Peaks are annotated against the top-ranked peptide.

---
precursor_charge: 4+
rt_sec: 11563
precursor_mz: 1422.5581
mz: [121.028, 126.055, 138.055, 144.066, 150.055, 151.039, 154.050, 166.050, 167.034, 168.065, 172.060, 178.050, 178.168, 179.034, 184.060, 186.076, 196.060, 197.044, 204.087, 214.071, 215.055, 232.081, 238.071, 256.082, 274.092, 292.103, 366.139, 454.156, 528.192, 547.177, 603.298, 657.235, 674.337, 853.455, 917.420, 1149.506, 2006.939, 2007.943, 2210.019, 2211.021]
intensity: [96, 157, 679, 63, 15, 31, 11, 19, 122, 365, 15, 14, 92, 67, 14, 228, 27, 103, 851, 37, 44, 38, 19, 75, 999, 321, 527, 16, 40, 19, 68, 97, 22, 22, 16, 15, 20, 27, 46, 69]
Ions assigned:
  138.055 HexNAc fragment oxonium
  144.066 HexNAc fragment oxonium
  168.065 HexNAc-2H2O oxonium
  186.076 HexNAc-H2O oxonium
  204.087 HexNAc oxonium
  274.092 NeuAc-H2O oxonium
  292.103 NeuAc oxonium
  366.139 HexHexNAc oxonium
  528.192 Hex2HexNAc oxonium
  603.298 y5
  657.235 HexHexNAcNeuAc oxonium
  674.337 y6
  917.420 y8
  1149.506 y10
  2006.939 Y0
  2007.943 Y0 isotope
  2210.019 Y1
  2211.021 Y1 isotope
Interpretation: AVISMLNETMNEAPEETK plus an N-glycan near 3680 Da; its composition is open
Confidence: very likely, 90%
Observed mass: 5686.203 Da

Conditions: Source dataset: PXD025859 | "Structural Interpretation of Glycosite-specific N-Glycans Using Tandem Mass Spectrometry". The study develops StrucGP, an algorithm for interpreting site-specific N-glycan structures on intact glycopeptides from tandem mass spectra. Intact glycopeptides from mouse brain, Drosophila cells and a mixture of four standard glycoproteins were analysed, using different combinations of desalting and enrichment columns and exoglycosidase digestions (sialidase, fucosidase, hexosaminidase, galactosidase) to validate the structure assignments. Sample conditions: organism: Mus musculus; material: brain; treatment: untreated; extract: C18 desalting, MAX then HILIC glycopeptide enrichment. Digested with trypsin. MS/MS on Orbitrap Fusion Lumos, fragmentation by HCD.